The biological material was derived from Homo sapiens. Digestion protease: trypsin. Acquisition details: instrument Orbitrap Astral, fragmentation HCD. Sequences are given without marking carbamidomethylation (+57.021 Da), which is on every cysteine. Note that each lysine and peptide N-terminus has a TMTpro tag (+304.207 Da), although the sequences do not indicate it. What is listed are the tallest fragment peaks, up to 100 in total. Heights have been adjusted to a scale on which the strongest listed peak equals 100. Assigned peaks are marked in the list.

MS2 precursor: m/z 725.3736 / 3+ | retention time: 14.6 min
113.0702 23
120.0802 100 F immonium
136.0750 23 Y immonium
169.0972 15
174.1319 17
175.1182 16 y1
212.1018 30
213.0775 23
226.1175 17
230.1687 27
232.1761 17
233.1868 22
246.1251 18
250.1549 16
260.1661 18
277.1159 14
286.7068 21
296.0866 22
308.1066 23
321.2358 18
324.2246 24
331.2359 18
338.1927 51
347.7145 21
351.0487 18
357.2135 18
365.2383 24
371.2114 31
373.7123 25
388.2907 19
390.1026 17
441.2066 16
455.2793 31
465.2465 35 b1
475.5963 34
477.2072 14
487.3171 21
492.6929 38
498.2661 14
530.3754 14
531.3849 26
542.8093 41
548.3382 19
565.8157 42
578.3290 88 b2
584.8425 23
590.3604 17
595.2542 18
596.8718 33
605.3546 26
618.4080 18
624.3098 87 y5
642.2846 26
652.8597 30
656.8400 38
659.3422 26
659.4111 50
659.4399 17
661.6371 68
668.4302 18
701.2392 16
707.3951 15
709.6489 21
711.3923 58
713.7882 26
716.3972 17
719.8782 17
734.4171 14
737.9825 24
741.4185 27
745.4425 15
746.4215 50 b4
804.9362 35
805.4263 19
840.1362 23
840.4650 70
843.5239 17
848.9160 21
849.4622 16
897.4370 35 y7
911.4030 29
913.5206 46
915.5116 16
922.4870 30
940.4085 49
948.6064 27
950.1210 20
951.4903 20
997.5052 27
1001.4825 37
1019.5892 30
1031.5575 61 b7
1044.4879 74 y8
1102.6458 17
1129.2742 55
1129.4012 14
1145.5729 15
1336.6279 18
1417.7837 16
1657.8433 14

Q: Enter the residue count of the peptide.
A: Peptide length = 16 residues.

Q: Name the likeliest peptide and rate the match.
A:
1) CLPALGDVFCIAQSYR, firm